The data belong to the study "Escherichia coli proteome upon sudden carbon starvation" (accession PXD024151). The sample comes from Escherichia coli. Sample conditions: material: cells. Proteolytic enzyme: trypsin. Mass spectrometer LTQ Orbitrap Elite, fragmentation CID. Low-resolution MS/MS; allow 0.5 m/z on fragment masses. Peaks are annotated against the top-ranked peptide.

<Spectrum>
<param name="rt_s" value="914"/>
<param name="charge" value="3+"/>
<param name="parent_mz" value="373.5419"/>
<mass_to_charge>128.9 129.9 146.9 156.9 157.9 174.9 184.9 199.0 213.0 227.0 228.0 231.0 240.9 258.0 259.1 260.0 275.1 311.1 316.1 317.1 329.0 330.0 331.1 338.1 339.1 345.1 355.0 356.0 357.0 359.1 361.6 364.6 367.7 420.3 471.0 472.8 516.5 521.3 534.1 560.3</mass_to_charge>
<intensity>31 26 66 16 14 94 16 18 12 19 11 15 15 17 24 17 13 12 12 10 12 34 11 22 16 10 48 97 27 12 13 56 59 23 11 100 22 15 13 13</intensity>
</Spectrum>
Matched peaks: 359.1 y3, 472.8 y8++, 516.5 y9++, 174.9 b2, 146.9 y1 or a2, 367.7 precursor-H2O+++
Possible identities:
1. SSAKQEELVK	firm, 98%
Mods: none
Monoisotopic mass: 1117.5979 Da
Precursor mass error: +5.3 ppm
Explained intensity: 33%
Cleavages seen: 3 of 9
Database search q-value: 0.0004
Protein: Arginine repressor (argR, P0A6D1)
Position in protein: 3-12
Organism: Escherichia coli
Observed mass: 1117.604 Da
Stretches of unproven order: A3-E7, L8-K10